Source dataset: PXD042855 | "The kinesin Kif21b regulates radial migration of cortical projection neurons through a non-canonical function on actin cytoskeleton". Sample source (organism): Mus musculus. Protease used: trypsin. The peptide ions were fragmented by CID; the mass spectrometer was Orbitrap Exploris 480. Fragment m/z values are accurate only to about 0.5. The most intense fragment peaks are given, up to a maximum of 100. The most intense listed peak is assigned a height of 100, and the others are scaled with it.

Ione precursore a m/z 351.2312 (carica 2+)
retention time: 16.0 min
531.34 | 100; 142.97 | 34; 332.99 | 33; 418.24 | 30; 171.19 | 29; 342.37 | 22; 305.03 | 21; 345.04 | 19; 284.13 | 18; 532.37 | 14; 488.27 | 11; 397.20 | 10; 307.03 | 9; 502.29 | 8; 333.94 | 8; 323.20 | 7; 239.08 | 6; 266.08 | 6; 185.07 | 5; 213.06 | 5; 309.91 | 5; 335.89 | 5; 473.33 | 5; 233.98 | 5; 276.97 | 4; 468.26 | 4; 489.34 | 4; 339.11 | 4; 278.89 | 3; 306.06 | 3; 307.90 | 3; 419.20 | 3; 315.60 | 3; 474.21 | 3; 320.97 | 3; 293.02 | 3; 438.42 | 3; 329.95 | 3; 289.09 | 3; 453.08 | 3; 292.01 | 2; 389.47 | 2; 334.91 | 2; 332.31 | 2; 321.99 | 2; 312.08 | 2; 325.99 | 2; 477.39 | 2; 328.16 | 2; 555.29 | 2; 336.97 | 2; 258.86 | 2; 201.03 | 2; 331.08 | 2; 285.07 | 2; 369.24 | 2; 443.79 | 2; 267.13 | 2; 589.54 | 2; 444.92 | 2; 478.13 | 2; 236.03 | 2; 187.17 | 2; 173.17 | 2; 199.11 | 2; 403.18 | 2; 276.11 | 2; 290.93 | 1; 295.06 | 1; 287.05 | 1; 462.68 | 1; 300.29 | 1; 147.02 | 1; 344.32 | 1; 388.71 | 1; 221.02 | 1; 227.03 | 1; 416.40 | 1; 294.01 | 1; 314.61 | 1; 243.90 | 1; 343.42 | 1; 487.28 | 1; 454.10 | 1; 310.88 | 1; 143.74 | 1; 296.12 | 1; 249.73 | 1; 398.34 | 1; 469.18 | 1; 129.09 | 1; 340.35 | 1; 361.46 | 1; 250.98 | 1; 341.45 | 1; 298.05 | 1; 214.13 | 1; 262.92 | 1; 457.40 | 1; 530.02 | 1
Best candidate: GLLLASK 30%; else GLILASK 30%; else GILLASK 30%; else LVAIASK 10%
Neutral mass: 700.448 Da
Fragment assignments, taking the likeliest candidate: 142.97 -> a2; 171.19 -> b2; 284.13 -> b3; 305.03 -> y3; 342.37 -> precursor-H2O++; 397.20 -> b4; 398.34 -> b4 M+1; 418.24 -> y4; 419.20 -> y4 M+1; 468.26 -> b5; 469.18 -> b5 M+1; 531.34 -> y5; 532.37 -> y5 M+1